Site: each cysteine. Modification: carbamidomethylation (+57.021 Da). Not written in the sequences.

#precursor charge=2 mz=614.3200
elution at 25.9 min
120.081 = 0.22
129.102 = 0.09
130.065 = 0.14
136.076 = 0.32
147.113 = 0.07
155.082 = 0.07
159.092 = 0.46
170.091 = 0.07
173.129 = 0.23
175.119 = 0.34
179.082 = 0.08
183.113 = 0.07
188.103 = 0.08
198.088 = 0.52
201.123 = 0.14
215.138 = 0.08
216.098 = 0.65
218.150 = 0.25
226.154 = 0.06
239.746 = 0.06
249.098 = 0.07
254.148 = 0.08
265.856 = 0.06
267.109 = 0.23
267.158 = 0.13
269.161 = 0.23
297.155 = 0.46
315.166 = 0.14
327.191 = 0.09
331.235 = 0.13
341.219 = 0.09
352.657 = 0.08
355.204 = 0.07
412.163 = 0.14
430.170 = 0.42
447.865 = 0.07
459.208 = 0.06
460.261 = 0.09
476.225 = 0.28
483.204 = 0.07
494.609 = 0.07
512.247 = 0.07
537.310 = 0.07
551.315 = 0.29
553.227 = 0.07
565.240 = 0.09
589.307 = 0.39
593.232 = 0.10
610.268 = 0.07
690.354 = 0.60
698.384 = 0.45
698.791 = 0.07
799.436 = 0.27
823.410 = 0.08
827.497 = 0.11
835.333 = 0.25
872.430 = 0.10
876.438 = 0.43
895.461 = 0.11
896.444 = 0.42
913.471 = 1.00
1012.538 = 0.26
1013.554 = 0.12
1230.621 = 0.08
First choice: [Carbamyl]-ATVNTFGYIAK
Confidence in the match: firm
Other contenders: none
Matched intensity: 47%
Protein match: Splicing factor 3B subunit 1 (SF3B1, O75533)
Species: Homo sapiens
Measured neutral mass: 1226.625 Da
Residues the ladder does not order: A1-T2, G7-Y8
Peak annotations:
- 147.113: y1
- 218.150: y2
- 331.235: y3
- 551.315: y5
- 698.384: y6
- 799.436: y7
- 913.471: y8
- 1012.538: y9
- 216.098: b2
- 315.166: b3
- 129.102: y1-H2O
- 201.123: y2-NH3
- 895.461: y8-H2O
- 896.444: y8-NH3
- 198.088: b2-H2O
- 297.155: b3-H2O
- 512.247: b5-H2O
- 188.103: a2
- 120.081: F immonium
- 136.076: Y immonium
Probably mixed in: HQYYNQEWTLWDR, charge 3, m/z 613.61; its peaks: y1 175.119, y3 476.225, y4 589.307, y5 690.354, y6 876.438

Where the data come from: Organism of origin: Homo sapiens. Conditions of this sample: run type: fraction series; strain: HEK293; material: cells; fraction: 11. Digestion of the proteins employed trypsin. Fragmentation: HCD.